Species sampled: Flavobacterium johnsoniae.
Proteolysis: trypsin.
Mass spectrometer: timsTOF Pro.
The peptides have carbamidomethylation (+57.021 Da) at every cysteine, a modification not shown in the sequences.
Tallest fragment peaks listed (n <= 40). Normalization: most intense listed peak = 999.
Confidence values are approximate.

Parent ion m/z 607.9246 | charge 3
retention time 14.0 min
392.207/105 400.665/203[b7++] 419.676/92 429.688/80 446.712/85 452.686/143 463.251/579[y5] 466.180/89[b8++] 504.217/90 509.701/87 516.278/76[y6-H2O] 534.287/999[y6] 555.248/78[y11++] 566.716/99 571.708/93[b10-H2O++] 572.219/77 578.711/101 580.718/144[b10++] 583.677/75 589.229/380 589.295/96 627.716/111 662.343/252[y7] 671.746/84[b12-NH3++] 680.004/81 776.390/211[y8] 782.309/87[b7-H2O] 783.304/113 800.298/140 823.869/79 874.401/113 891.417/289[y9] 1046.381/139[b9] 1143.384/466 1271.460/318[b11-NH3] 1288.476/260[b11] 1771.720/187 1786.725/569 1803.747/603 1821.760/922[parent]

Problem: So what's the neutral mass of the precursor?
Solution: By the relation M = (m/z − 1.00728) × 3, M is 1820.752 Da.

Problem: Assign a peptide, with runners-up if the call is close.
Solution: CPFHNGSMDNQAASGTK
Confidence: 0.99